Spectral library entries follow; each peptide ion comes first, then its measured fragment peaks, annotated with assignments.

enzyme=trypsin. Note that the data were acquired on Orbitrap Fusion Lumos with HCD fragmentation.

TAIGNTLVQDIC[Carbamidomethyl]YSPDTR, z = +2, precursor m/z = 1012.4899
173.092 59 b2+
178.263 999
198.768 54
220.749 62
239.183 53
270.365 57
273.119 80 int. GNT
276.166 580 y2+
297.063 62
343.196 59 b4+
368.191 72
386.205 82 int. IGNT
484.030 57
488.246 246 y4+
511.115 60
522.266 104
523.253 70
525.572 65
540.277 66 b6-H2O+
541.260 101 b6-NH3+
558.285 76 b6+
575.277 252 y5+
636.336 81
639.350 63
654.347 84 b7-NH3+
671.369 65 b7+
708.403 63
738.342 208 y6+
752.435 70 b8-H2O+
781.291 65
898.372 420 y7+
1126.483 481 y9+
1237.516 228 y10-NH3+
1254.539 721 y10+
1353.608 900 y11+
1466.691 383 y12+
1541.694 68
1567.742 223 y13+
1738.818 119 y15+
1739.806 145
Est. probability: 0.99